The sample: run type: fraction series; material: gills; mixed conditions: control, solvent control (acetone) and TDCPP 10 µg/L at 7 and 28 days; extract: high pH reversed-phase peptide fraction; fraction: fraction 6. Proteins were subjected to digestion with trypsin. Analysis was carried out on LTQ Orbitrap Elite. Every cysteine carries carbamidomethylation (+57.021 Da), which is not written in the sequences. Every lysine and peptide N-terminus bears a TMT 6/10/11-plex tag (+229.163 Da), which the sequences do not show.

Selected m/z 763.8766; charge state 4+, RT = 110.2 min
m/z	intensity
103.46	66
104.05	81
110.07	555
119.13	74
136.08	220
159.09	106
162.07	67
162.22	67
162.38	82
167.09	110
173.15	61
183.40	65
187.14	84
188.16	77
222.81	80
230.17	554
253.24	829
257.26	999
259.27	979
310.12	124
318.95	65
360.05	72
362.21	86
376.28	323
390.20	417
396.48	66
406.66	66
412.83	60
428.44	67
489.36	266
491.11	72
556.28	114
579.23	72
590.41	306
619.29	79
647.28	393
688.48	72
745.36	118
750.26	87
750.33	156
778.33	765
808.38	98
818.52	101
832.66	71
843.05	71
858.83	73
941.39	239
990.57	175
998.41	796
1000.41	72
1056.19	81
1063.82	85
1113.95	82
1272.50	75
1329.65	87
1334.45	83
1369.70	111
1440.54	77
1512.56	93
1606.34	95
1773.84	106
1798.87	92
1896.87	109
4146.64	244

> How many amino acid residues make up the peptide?
19 residues.

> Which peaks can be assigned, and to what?
376.28 y1 | 489.36 y2 | 590.41 y3 | 818.52 y5 | 990.57 y7 | 390.20 b1 | 647.28 b3 | 778.33 b4 | 941.39 b5 | 998.41 b6 | 362.21 a1 | 619.29 a3 | 750.33 a4 | 310.12 int(GHD) | 104.05 immonium M | 110.07 immonium H | 136.08 immonium Y | 230.17 tag ion

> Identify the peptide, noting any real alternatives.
{"CPCMYGHDYYKEGDEVTIK": 0.99}

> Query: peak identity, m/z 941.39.
Identity of m/z 941.39: b5 - the first 5 residues (CPCMY), charge 1+.

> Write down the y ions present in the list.
y1, y2, y3, y5 and y7.

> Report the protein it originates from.
SCO-spondin (MGAL_10B040589, A0A8B6DPQ0), residues 1050 to 1068.

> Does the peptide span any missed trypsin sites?
The peptide has 1, after K11.